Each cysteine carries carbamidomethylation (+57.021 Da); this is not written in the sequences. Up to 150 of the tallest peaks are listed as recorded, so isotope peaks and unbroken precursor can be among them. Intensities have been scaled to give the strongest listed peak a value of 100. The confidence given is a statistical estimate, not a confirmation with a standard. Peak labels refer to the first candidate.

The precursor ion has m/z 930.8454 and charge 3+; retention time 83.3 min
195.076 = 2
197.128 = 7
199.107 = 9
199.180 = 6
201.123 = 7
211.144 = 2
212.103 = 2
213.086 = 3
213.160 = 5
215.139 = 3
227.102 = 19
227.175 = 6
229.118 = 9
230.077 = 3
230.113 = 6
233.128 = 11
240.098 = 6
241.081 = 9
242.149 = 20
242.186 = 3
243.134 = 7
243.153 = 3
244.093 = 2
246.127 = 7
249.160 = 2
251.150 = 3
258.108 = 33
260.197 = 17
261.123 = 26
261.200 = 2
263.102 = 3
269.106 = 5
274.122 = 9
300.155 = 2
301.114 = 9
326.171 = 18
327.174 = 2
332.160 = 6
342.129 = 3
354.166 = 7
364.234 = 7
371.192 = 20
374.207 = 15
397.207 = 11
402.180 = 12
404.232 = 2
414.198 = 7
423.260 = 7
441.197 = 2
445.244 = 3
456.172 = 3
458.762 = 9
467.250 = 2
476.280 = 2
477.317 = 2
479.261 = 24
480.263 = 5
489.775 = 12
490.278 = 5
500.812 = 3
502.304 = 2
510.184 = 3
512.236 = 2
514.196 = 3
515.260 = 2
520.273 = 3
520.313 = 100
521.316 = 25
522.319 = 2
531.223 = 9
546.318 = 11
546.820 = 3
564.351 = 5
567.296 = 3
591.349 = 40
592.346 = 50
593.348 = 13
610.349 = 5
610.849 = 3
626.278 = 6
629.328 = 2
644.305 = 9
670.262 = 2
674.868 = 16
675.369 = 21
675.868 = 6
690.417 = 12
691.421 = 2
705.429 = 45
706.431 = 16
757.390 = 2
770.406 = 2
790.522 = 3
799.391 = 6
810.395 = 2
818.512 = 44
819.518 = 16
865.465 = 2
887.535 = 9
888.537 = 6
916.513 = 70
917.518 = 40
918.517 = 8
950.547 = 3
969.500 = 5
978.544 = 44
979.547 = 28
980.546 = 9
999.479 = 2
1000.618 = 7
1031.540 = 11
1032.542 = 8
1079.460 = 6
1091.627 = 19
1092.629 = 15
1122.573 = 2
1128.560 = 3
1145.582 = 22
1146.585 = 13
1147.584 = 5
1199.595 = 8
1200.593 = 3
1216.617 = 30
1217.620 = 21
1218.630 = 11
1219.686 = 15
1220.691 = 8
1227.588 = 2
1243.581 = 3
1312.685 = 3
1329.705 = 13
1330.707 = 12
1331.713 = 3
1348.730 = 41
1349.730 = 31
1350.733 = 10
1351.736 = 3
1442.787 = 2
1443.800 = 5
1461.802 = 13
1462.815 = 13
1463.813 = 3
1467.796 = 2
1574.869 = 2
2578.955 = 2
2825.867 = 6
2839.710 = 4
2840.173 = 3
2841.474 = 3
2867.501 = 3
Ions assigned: 260.197 = y2 | 423.260 = y3 | 520.313 = y4 | 591.349 = y5 | 690.417 = y6 | 916.513 = y8 | 458.762 = y8++ | 1031.540 = y9 | 1145.582 = y10 | 1216.617 = y11 | 1329.705 = y12 | 1442.787 = y13 | 229.118 = b2 | 479.261 = b4 | 592.346 = b5 | 705.429 = b6 | 818.512 = b7 | 978.544 = b8 | 489.775 = b8++ | 1091.627 = b9 | 546.318 = b9++ | 1219.686 = b10 | 610.349 = b10++ | 1348.730 = b11 | 674.868 = b11++ | 1461.802 = b12 | 242.186 = y2-H2O | 502.304 = y4-H2O | 1128.560 = y10-NH3 | 1199.595 = y11-NH3 | 1312.685 = y12-NH3 | 1443.800 = b12-H2O | 201.123 = a2 | 564.351 = a5 | 790.522 = a7 | 950.547 = a8 | 199.107 = internal-PE-CO | 199.180 = internal-II-CO | 213.086 = internal-DP | 215.139 = internal-EL-CO | 227.102 = internal-PE | 227.175 = internal-II | 230.077 = internal-ND | 230.113 = internal-QE-CO | 233.128 = internal-PY-CO | 240.098 = internal-QE-H2O | 242.149 = internal-LQ | 243.134 = internal-EL | 246.127 = internal-LC-CO | 251.150 = internal-IH | 258.108 = internal-QE | 261.123 = internal-PY | 274.122 = internal-LC | 300.155 = internal-EVA | 301.114 = internal-AND | 326.171 = internal-PEV | 332.160 = internal-APY | 342.129 = internal-DPE | 364.234 = internal-IIH | 371.192 = internal-LQE | 374.207 = internal-PYL | 397.207 = internal-PEVA | 402.180 = internal-CLQ | 414.198 = internal-IAND | 441.197 = internal-DPEV | 445.244 = internal-APYL | 456.172 = internal-NDPE | 477.317 = internal-IIHL | 515.260 = internal-LCLQ | 531.223 = internal-CLQE | 243.153 = internal-LQ isotope | 261.200 = y2 isotope | 327.174 = internal-PEV isotope | 480.263 = b4 isotope | 490.278 = b8++ isotope | 521.316 = y4 isotope | 522.319 = y4 2nd isotope | 546.820 = b9++ isotope | 593.348 = b5 isotope | 610.849 = b10++ isotope | 675.369 = b11++ isotope | 675.868 = b11++ 2nd isotope | 691.421 = y6 isotope | 706.431 = b6 isotope | 819.518 = b7 isotope | 917.518 = y8 isotope | 918.517 = y8 2nd isotope | 979.547 = b8 isotope | 980.546 = b8 2nd isotope | 1032.542 = y9 isotope | 1092.629 = b9 isotope | 1146.585 = y10 isotope | 1147.584 = y10 2nd isotope | 1200.593 = y11-NH3 isotope | 1217.620 = y11 isotope | 1218.630 = y11 2nd isotope | 1220.691 = b10 isotope | 1330.707 = y12 isotope | 1331.713 = y12 2nd isotope | 1349.730 = b11 isotope | 1350.733 = b11 2nd isotope | 1351.736 = b11 3rd isotope | 1462.815 = b12 isotope | 1463.813 = b12 2nd isotope
Matches:
* DIIHLILCLQELIANDPEVAPYLK [0.99]
Modifications: only the fixed ones | Precursor mass error: +3.8 ppm | Residues the ladder does not order: D1-I2, I3-H4, P17-E18, L23-K24

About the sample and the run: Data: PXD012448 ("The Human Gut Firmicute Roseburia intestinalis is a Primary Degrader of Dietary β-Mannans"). The sample was sourced from Roseburia intestinalis L1-82. The sample: strain: L1-82; genome: PRJNA30005; medium: YCFA with 0.5% glucose; time: mid-exponential phase. The protease used was trypsin. Spectra were acquired by HCD fragmentation; the instrument was Q Exactive.